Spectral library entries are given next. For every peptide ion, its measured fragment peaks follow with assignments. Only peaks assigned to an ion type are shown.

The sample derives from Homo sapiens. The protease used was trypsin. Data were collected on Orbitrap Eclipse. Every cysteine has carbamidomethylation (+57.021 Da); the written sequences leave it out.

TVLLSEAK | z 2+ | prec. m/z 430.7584
86.096 [100](L/I immonium)  102.055 [10](E immonium)  129.102 [12](y1-H2O)  147.113 [9](y1)  173.128 [36](a2)  201.123 [39](b2)  296.196 [7](b3-H2O)  314.208 [12](b3)  434.225 [27](y4)  547.310 [41](y5)
660.396 [46](y6)
Probability: 95%